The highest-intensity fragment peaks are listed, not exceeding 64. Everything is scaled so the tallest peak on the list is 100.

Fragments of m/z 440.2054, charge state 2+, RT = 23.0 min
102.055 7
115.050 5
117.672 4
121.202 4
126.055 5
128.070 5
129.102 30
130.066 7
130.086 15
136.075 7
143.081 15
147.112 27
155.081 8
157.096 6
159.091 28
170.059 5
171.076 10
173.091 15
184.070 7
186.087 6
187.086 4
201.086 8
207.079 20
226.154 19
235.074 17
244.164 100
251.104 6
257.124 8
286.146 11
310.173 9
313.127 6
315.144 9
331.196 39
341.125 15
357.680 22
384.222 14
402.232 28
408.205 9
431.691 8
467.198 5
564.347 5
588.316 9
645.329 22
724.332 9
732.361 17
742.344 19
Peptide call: M(ox)SGWASPK (0.99)
PTMs: oxidation on M1; Theoretical neutral mass: 878.3956 Da; Error: +0.7 ppm; Bonds covered: 7 of 7; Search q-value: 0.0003; Precursor neutral mass: 878.396 Da; Residues the ladder does not order: none
Fragment matches: [(129.102, "y1-H2O"), (130.086, "y1-NH3"), (147.112, "y1"), (159.091, "Imm-W"), (171.076, "b2-CH4SO"), (207.079, "a2"), (226.154, "y2-H2O"), (235.074, "b2"), (244.164, "y2"), (286.146, "y5-NH3++"), (315.144, "internal GWA"), (331.196, "y3"), (357.680, "y7-H2O++"), (384.222, "y4-H2O"), (402.232, "y4"), (408.205, "precursor-CH4SO++"), (431.691, "precursor-NH3++"), (588.316, "y5"), (645.329, "y6"), (732.361, "y7")]

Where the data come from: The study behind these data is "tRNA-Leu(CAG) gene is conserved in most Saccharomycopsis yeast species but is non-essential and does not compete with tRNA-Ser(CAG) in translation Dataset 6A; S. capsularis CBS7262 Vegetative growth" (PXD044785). The sample was taken from Saccharomycopsis capsularis. Sample conditions: strain: CBS7262; material: cells; time: vegetative growth, 3 days; medium: YPD agar. Digest: trypsin. For these measurements the instrument was Q Exactive and fragmentation was done by HCD.